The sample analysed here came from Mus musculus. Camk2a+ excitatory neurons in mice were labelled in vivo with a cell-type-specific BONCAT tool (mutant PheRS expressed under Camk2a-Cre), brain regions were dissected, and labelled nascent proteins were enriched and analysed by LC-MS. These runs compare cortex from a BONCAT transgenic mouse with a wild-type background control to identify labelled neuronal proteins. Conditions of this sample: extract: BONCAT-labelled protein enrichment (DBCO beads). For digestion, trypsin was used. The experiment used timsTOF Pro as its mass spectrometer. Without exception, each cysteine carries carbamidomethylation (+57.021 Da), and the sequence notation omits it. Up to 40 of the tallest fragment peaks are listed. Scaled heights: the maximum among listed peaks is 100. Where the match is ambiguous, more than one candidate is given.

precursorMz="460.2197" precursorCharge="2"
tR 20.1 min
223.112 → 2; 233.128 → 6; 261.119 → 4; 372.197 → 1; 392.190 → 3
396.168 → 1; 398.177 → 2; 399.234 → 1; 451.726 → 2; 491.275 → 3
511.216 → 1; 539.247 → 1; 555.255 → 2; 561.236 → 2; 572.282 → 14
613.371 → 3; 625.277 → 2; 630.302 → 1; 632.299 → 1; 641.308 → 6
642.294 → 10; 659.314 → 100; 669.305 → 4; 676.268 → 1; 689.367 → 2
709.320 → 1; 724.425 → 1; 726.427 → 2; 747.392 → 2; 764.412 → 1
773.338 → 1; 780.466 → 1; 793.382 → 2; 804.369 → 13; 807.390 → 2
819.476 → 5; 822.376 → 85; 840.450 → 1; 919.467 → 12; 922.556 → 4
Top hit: PYSYFSR
Reliability: very high, 98%
Runners-up: none close
Modifications: none; Precursor mass error: +1.4 ppm; Explained intensity: 76%; Backbone bonds with an ion: 4 of 6; Protein match: Oxysterol-binding protein 1 (Osbp, Q3B7Z2); Organism: Mus musculus; Peptide ends: one end was not made by the enzyme
Annotated peaks:
mz,ion
233.128,a2
261.119,b2
392.190,y3-NH3
511.216,b4
555.255,y4-NH3
561.236,internal YSYF
572.282,y4
641.308,y5-H2O
659.314,y5
804.369,y6-H2O
822.376,y6